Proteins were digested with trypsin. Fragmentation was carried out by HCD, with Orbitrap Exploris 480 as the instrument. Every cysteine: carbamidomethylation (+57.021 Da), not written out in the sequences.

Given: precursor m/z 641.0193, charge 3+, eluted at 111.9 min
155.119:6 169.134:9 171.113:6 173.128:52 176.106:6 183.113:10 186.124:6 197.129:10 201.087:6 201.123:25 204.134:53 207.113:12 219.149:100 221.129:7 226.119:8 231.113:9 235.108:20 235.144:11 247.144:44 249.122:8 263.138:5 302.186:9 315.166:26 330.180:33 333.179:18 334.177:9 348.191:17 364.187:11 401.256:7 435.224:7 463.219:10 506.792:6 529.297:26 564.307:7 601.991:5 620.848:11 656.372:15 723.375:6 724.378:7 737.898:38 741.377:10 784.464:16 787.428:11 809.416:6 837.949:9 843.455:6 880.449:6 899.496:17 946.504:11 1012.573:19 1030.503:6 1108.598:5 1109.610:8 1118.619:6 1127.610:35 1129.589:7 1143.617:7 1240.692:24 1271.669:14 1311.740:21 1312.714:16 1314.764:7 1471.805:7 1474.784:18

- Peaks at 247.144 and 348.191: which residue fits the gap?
  Observed difference: 101.047. Matching residue: threonine (T). Residue mass: 101.048.

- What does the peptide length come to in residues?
  The peptide has 17 residues.

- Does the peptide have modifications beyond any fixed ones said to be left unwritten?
  No modifications to list.

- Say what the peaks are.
  y2 (204.134), y3 (333.179), y5 (529.297), y7 (784.464), y8 (899.496), y9 (1012.573), y9 2+ (506.792), y10 (1127.610), y10 2+ (564.307), y11 (1240.692), y11 2+ (620.848), y12 (1311.740), y12 2+ (656.372), y13 (1474.784), y13 2+ (737.898), y14 2+ (787.428), y15 2+ (837.949), b2 (247.144), b3 (348.191), y2-H2O (186.124), y3-H2O (315.166), y10-H2O (1109.610), b3-H2O (330.180), b13-H2O (1471.805), a2 (219.149), VP-CO internal (169.134), TV-CO internal (173.128), TV-H2O internal (183.113), VP internal (197.129), TV internal (201.123), YA-CO internal (207.113), FT-CO internal (221.129), FT-H2O internal (231.113), YA internal (235.108), VY-CO internal (235.144), FT internal (249.122), VY internal (263.138), VYA internal (334.177), TVY internal (364.187), TVYA internal (435.224), YALD internal (463.219)

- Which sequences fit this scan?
  VFTVYALDIDRVPVEGK
Estimated confidence: confident, 99%